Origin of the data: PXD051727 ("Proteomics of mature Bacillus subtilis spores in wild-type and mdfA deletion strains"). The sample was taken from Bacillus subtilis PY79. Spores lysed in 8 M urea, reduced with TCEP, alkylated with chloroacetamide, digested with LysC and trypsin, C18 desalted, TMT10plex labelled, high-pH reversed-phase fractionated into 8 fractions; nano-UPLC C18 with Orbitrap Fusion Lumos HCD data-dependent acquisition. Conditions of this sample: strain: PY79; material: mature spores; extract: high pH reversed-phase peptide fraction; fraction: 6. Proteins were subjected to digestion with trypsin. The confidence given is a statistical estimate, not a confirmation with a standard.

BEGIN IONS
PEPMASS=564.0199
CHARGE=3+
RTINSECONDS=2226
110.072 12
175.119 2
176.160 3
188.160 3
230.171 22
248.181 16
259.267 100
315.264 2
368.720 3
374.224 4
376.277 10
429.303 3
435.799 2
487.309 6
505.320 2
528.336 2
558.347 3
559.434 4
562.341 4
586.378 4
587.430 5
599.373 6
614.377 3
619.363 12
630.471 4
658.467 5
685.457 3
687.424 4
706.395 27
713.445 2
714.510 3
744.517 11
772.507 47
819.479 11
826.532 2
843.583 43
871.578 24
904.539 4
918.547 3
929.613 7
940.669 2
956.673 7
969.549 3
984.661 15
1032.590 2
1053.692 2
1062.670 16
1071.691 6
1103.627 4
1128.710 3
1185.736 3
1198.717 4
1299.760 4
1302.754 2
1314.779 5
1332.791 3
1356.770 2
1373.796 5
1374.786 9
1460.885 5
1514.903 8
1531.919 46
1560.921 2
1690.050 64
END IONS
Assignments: 230.17 = tag ion | 376.28 = y1 | 487.31 = y2-H2O | 505.32 = y2 | 558.35 = precursor-NH3^3+ | 559.43 = a1 | 562.34 = y3 | 587.43 = b1 | 619.36 = y4 | 630.47 = a2 | 658.47 = b2 | 706.40 = y5 | 744.52 = a3 | 772.51 = b3 | 819.48 = y6 | 843.58 = a4 | 871.58 = b4 | 918.55 = y7 | 956.67 = a5 | 984.66 = b5 | 1032.59 = y8 | 1053.69 = b6-H2O | 1071.69 = b6 | 1103.63 = y9 | 1128.71 = b7 | 1185.74 = b8 | 1314.78 = b9 | 1690.05 = precursor
What it could be:
1. [TMT6plex]-K[TMT6plex]ANVLSGGEK[TMT6plex] - 99%
Molecular formula: C66[13C]12H135N16[15N]3O21
Precursor error: -0.9 ppm
Explained intensity: 54%
Bond coverage: 9 of 9
Taxon: Bacillus subtilis
Observed mass: 1689.038 Da
Residues the ladder does not order: none